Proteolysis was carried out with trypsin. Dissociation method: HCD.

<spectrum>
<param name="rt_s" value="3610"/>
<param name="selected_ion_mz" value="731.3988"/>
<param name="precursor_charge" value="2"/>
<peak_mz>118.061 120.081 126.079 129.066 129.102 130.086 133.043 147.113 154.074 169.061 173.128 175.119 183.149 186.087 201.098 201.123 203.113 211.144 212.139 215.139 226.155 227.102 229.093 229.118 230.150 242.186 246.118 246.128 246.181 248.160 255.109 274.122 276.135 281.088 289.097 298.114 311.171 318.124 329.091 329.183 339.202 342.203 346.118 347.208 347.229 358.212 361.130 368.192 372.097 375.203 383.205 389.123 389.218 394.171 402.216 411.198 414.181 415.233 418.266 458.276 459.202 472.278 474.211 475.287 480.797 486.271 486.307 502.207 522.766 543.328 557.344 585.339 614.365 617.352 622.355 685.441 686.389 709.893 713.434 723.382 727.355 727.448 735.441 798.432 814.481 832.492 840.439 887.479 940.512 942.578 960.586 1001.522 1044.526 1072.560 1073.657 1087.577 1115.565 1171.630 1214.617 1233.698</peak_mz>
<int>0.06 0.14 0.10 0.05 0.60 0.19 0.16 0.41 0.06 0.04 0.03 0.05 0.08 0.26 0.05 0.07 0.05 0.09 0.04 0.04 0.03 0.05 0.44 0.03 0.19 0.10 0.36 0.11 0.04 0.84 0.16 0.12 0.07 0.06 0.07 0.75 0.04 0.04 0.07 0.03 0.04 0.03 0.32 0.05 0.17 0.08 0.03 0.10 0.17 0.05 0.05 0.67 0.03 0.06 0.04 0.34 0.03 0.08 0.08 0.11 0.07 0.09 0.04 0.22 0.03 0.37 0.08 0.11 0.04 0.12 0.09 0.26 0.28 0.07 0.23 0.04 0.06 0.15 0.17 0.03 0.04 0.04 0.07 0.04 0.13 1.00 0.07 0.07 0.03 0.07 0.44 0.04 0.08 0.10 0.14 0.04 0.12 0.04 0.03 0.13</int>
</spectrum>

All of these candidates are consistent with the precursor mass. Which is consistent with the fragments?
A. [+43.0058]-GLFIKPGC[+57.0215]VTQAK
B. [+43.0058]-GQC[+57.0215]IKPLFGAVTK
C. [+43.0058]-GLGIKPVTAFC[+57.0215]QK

Option B, [+43.0058]-GQC[+57.0215]IKPLFGAVTK. How many b and y ions match? 1 for A, 20 for B and 1 for C.

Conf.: confident
Peak assignments: {"y8": 832.492, "y2": 248.160, "b3": 389.123, "y1-H2O": 129.102, "b2": 229.093, "y9": 960.586, "y1": 147.113, "internal-PLFGA": 486.271, "internal-PLFGAV": 585.339, "y6": 622.355, "y5": 475.287, "y1-NH3": 130.086, "y2-H2O": 230.150, "y3": 347.229, "b3-NH3": 372.097, "Imm-C(cam)": 133.043, "Imm-F": 120.081, "y11": 1233.698, "y8-H2O": 814.481, "internal-C[+57.0215]I": 274.122, "b10": 1115.565, "b4": 502.207, "internal-C[+57.0215]I-CO": 246.128, "internal-IK": 242.186, "internal-PL": 211.144, "internal-PLF": 358.212, "y4": 418.266, "internal-PL-CO": 183.149, "b9": 1044.526, "internal-KPLF": 486.307, "internal-PLFG": 415.233, "internal-VT": 201.123, "y7": 735.441, "b7": 840.439, "internal-FGA": 276.135, "internal-QC[+57.0215]": 289.097, "y11++": 617.352, "y9-H2O": 942.578, "a2": 201.098, "internal-FGAV": 375.203, "internal-GA": 129.066, "a10": 1087.577, "b6": 727.355, "a4": 474.211, "internal-C[+57.0215]IK": 402.216, "b9++": 522.766, "internal-KP": 226.155, "internal-GAVT": 329.183, "y9++": 480.797, "internal-LFGA": 389.218, "a3": 361.130, "internal-VT-CO": 173.128}